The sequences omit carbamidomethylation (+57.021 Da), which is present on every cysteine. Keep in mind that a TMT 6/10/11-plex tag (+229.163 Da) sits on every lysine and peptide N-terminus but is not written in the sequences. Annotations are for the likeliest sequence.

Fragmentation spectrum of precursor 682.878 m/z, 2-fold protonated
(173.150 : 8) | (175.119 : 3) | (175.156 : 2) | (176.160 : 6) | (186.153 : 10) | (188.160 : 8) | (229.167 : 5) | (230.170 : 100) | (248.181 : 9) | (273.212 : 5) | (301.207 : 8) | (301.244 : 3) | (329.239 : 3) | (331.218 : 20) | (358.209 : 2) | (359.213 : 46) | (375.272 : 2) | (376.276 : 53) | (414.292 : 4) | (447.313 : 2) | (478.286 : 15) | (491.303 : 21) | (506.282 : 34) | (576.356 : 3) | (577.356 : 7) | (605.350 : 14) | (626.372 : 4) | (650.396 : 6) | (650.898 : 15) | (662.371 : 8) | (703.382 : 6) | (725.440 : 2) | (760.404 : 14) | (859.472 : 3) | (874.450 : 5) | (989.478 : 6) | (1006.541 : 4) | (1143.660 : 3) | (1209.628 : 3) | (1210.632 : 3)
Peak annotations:
y1 +K	376.28
y2 +D	491.30
y4 +PD	703.38
y5 +G	760.40
y6 +V	859.47
y7 +F	1006.54
b1 +E	359.21
b2 +F	506.28
b3 +V	605.35
b4 +G	662.37
b6 +PD	874.45
b7 +D	989.48
a1	331.22
a2	478.29
a3	577.36
cleaved tag	230.17
Likeliest peptide: EFVGPDDK
ID confidence: confident, 99%
Modifications: only the fixed ones | Molecular formula: C56[13C]8H99N11[15N]2O19 | Matched intensity: 75% | Cleavages seen: 6 of 7 | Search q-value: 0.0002 | From protein: PBP domain-containing protein (EHUX00137_LOCUS40609, A0A7S3X0H1) | Position in protein: 43-50 | Protein's organism: Emiliania huxleyi | Observed mass: 1363.741 Da | Order not shown by the fragments: P5-D6

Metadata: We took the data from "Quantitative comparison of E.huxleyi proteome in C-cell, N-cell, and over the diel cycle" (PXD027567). Source organism: Emiliania huxleyi. Quantitative TMT proteomics of whole-cell Emiliania huxleyi proteome over a 24 hour light/dark cycle, and comparing calcifying C-cells with non-calcifying N-cells. The design samples time points across the diel cycle. Protein cleavage by trypsin. The measurements used Q Exactive HF as the mass spectrometer and HCD for fragmentation.